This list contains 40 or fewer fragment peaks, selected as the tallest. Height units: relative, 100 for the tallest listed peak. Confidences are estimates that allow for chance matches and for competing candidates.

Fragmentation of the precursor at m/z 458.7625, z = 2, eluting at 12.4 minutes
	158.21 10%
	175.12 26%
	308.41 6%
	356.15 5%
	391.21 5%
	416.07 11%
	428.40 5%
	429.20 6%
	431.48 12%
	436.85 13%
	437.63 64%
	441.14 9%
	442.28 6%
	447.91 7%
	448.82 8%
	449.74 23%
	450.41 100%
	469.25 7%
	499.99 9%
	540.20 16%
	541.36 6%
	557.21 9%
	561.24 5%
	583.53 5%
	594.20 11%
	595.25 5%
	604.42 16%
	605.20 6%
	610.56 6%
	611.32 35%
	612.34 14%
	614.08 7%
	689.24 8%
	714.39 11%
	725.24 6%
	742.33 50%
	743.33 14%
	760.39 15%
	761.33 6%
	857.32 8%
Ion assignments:
175.12 → y1
561.24 → y5
689.24 → y6
760.39 → y7
356.15 → b3
469.25 → b4
540.20 → b5
611.32 → b6
742.33 → b7
594.20 → b6-NH3
725.24 → b7-NH3
714.39 → a7
449.74 → p-H2O^2
541.36 → b5+i
595.25 → b6-NH3+i
612.34 → b6+i
743.33 → b7+i
761.33 → y7+i
Suggested sequence: RAQIAAMR 0.99
Precursor mass error: +3.5 ppm; Matched intensity: 44%; Bond coverage: 7 of 7; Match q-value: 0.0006; Protein match: Protein translocase subunit SecA (secA, A0A2T5IMH3); Protein positions: 816-823; Protein's organism: Trichococcus patagoniensis; Residues the ladder does not order: none

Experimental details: The sample derives from Trichococcus patagoniensis. Sample details: strain: DSM 18806T; material: cells; treatment: growth at 30 °C; extract: French press lysate, in-gel tryptic digest; fraction: gel slice a. Proteins were subjected to digestion with trypsin. Instrument = LTQ Orbitrap; fragmentation = CID. Expect fragment mass errors of up to 0.5 m/z.